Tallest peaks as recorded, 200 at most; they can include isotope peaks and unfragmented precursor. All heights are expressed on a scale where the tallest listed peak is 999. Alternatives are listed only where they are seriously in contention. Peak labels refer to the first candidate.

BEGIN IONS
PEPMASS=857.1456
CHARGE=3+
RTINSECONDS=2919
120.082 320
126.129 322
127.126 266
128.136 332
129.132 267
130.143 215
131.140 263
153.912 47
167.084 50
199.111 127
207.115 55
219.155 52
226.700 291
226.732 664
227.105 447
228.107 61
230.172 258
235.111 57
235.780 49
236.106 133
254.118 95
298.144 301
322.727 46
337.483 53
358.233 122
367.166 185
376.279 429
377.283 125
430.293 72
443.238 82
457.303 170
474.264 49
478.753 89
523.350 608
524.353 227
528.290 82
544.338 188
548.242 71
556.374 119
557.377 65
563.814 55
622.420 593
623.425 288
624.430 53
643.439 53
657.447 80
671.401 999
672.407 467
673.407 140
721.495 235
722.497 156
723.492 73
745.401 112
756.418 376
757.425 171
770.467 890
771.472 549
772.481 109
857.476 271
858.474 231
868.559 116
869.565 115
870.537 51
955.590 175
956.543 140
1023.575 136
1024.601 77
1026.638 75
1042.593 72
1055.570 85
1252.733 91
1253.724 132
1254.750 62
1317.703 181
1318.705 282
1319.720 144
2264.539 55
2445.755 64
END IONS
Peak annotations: 120.082 immonium F, 126.129 reporter ion, 127.126 reporter ion, 128.136 reporter ion, 129.132 reporter ion, 130.143 reporter ion, 131.140 reporter ion, 199.111 internal-EP-CO, 207.115 internal-SF-CO, 227.105 internal-EP, 228.107 internal-EP 13C, 230.172 tag ion, 235.111 internal-SF, 298.144 internal-PEA, 358.233 b1, 376.279 y1, 377.283 y1 13C, 457.303 b2, 523.350 y2, 524.353 y2 13C, 548.242 internal-PSSFE, 556.374 b3, 557.377 b3 13C, 622.420 y3, 623.425 y3 13C, 624.430 y3 13C2, 671.401 b4, 672.407 b4 13C, 673.407 b4 13C2, 721.495 y4, 722.497 y4 13C, 723.492 y4 13C2, 756.418 y11-NH3^2+, 770.467 b5, 771.472 b5 13C, 772.481 b5 13C2, 868.559 y5, 869.565 y5 13C, 955.590 y6, 1023.575 b8-H2O, 1026.638 y7, 1252.733 y9, 1253.724 y9 13C, 1317.703 b10, 1318.705 b10 13C, 1319.720 b10 13C2
Plausible peptides:
* (+229.16)-QVVDVPSSFEPEASFVVFK(+229.16) [99%]
Elemental formula: C115[13C]8H187N23[15N]2O34
Bonds covered: 13 of 18
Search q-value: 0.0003

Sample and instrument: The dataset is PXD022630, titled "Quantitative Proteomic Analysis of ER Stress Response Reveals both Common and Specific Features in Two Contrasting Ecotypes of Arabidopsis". Species sampled: Arabidopsis thaliana. Conditions of this sample: material: whole seedlings. Digestion enzyme: trypsin. The mass spectrometer used was Q Exactive, with HCD as the fragmentation method.